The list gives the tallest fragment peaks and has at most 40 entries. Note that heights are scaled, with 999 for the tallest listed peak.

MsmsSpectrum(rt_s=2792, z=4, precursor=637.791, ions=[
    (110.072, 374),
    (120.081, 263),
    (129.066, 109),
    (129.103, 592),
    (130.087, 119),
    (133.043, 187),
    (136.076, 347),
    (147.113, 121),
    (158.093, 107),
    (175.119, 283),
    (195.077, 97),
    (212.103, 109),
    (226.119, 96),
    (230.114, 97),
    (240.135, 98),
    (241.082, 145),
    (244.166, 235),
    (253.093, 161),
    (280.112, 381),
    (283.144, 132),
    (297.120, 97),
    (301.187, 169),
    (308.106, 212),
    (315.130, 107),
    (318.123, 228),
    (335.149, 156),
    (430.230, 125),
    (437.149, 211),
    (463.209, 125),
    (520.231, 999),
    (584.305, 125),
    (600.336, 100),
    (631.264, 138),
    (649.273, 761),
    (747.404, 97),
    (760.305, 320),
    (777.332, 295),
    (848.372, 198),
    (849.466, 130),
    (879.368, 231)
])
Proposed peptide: C(cam)FEKNEAIQAAHDSVAQEGQC(cam)R
Certainty: strong, 90%
Theoretical neutral mass: 2547.1231 Da; Intensity explained: 66%; Cleavages seen: 10 of 21; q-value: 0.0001; Precursor neutral mass: 2547.135 Da; Residues the ladder does not order: C1-F2, K4-A7, I8-V15
Peak labels:
175.12 y1
335.15 y2
463.21 y3
520.23 y4
649.27 y5
777.33 y6
848.37 y7
308.11 b2
437.15 b3
879.37 b7
158.09 y1-17
318.12 y2-17
631.26 y5-18
760.31 y6-17
133.04 a1
280.11 a2
253.09 int. HD
297.12 int. NEA-18
315.13 int. NEA
110.07 immonium H
120.08 immonium F

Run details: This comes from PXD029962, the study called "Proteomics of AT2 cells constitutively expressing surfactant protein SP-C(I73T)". Biological source: Mus musculus. Sample conditions: strain: C57BL/6J; material: isolated lung alveolar type 2 cells; genotype: Sftpc I73T knock-in (I73T/CreERT). Proteolysis: trypsin. The mass spectrometer used was Q Exactive HF, with HCD as the fragmentation method.